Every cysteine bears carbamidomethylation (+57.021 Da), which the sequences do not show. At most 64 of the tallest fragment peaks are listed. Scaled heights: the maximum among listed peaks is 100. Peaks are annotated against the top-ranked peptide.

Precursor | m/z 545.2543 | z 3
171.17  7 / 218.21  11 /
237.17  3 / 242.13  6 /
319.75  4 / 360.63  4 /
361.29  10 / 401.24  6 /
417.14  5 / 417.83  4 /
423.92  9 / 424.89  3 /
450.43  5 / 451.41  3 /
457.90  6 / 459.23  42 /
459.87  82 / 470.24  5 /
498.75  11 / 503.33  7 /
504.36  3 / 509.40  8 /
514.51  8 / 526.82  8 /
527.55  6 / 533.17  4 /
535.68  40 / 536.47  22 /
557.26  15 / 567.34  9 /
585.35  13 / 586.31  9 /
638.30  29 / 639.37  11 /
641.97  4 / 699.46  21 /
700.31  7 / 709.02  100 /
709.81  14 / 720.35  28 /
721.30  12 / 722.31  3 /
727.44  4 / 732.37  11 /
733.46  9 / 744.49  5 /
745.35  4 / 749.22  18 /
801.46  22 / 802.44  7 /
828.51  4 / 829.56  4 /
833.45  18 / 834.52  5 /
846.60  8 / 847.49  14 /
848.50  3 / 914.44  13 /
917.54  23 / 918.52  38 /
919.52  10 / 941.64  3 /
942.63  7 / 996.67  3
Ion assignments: 218.21 -> y2 +AK, 470.24 -> y4 +HD, 557.26 -> y5 +S, 720.35 -> y6 +Y, 833.45 -> y7 +L, 417.14 -> y7^2+, 498.75 -> y8^2+ +Y, 641.97 -> y11^2+ +TNA, 699.46 -> y12^2+ +D, 749.22 -> y13^2+ +V, 237.17 -> b2 +HV, 567.34 -> b5 +DTN, 638.30 -> b6 +A, 319.75 -> b6^2+, 801.46 -> b7 +Y, 401.24 -> b7^2+, 914.44 -> b8 +L, 457.90 -> b8^2+, 709.02 -> b12^2+, 744.49 -> b13^2+ +A, 639.37 -> b6 M+1, 721.30 -> y6 M+1, 802.44 -> b7 M+1, 834.52 -> y7 M+1
Leading candidate: HVDTNAYLYSHDAK (99%)
Mods: none
Elemental formula: C72H104N20O24
Calculated mass: 1632.7532 Da
Precursor error: -7.4 ppm
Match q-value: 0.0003
Source protein: MIR domain-containing protein (CHLRE_13g571750v5, A8HSJ6)
Measured neutral mass: 1632.741 Da
Order taken from the database: T4-N5, H11-D12

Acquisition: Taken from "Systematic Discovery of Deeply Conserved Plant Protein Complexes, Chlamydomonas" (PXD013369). Species sampled: Chlamydomonas reinhardtii. Sample conditions: run type: fraction series; strain: UTEX 2337 (cell wall-less); material: whole cells; extract: nuclear extract (CelLytic PN kit); method: size exclusion fractionation (BioSep-SEC-s4000), Orbitrap Fusion; fraction: 34. Proteins were subjected to digestion with trypsin. Fragments were measured at unit resolution, so match them within 0.5 m/z.